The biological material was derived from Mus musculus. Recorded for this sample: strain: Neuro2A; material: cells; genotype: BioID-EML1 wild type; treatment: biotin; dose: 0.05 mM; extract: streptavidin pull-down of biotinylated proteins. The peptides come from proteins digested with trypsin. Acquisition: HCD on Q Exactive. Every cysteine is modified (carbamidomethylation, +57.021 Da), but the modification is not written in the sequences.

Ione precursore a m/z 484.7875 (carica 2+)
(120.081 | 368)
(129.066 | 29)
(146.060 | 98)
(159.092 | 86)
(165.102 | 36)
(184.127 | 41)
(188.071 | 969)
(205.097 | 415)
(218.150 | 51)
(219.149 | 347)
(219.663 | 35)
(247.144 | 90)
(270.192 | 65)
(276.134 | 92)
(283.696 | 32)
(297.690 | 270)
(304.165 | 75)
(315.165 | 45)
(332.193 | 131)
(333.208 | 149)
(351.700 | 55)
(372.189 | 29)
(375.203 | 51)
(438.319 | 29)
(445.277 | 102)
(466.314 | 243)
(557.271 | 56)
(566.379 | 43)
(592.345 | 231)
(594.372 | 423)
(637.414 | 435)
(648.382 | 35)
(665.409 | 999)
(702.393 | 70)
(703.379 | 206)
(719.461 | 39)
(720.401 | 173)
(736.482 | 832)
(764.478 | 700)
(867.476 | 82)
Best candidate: RIPVQAVW, confident
Elemental formula: C46H73N13O10 | Calculated monoisotopic mass: 967.5603 Da | Precursor mass error: +0.1 ppm | Backbone bonds with an ion: 5 of 7 | Cleavage: one end was not made by the enzyme | Order not shown by the fragments: R1-I2, P3-V4
Assignments:
immonium W	159.092
y_1	205.097
b_2	270.192
b_5²⁺	297.690
y_2	304.165
b_6²⁺	333.208
y_3	375.203
a_4	438.319
b_4	466.314
a_5	566.379
b_5	594.372
a_6	637.414
b_6-NH3	648.382
b_6	665.409
a_7	736.482
b_7	764.478